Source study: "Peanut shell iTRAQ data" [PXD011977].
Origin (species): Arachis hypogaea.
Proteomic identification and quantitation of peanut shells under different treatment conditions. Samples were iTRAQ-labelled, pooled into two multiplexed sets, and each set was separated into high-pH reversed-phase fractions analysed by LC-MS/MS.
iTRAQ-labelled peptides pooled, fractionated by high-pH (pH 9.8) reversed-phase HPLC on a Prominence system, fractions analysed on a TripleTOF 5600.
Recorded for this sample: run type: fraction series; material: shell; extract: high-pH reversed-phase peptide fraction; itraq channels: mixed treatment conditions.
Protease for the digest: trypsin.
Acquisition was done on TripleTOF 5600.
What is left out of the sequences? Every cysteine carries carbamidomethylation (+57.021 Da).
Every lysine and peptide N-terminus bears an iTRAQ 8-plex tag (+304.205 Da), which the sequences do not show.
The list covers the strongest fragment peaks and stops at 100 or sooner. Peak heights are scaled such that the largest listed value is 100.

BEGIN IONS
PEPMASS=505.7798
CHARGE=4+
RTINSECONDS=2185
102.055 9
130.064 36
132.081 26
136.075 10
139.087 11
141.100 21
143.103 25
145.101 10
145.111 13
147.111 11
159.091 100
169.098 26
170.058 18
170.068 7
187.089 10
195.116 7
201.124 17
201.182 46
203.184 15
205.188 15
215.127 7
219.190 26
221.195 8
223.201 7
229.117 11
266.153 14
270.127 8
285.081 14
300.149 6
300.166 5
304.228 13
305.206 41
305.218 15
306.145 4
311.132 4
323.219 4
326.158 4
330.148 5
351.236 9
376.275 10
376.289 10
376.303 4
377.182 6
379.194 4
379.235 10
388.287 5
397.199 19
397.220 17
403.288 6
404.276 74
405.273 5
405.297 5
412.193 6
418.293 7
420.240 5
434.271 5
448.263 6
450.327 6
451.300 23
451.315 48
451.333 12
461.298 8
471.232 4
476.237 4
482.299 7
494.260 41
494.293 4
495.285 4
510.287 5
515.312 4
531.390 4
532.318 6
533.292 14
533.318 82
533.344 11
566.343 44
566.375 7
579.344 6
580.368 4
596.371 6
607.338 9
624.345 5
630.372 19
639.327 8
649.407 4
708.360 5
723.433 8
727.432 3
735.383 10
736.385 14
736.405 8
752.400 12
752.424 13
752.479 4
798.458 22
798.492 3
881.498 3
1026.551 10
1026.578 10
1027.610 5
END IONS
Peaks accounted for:
451.315 → y1
566.343 → y2
752.424 → y3
404.276 → b1
533.318 → b2
630.372 → b3
727.432 → b4
798.458 → b5
1026.578 → b7
735.383 → y3-NH3
515.312 → b2-H2O
376.289 → a1
266.153 → internal PPA
300.149 → internal ALD
379.235 → internal PPAL
494.260 → internal PPALD
510.287 → internal PALDL
607.338 → internal PPALDL
639.327 → internal PALDLE
102.055 → Imm-E
159.091 → Imm-W
305.206 → whole tag
405.273 → b1 iso1
Rank 1: VEPPALDLEWDK
Assignment confidence: 0.99
Modified residues: only the fixed ones
Precursor mass error: -11.7 ppm
Matched intensity: 43%
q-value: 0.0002
Order not shown by the fragments: L6-D7, L8-E9